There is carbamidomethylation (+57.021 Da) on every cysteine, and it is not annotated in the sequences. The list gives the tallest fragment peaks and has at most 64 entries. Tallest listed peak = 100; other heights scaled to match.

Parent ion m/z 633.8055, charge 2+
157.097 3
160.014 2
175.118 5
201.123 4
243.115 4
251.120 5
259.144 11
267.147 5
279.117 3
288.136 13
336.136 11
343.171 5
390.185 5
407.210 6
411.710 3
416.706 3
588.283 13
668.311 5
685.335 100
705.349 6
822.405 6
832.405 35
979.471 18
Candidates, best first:
* VGMFFPNQNGR - 99%
Modifications: none; Molecular formula: C56H83N17O15S; Calculated monoisotopic mass: 1265.5975 Da; Intensity explained: 81%; Bond coverage: 6 of 10
Explained peaks:
ion	m/z
y1	175.118
y5	588.283
y6	685.335
y6++	343.171
y7	832.405
y7++	416.706
y8	979.471
b2	157.097
b3	288.136
y6-NH3	668.311
int MF-CO	251.120
int MF	279.117
int GMF	336.136

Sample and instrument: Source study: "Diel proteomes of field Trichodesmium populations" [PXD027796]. Recorded for this sample: organism: Trichodesmium; material: colonies of mixed morphology; setting: open ocean surface, subtropical Atlantic; extract: SDS protein extract, tryptic digest. Peptides were generated by digestion with trypsin. MS used: Q Exactive HF.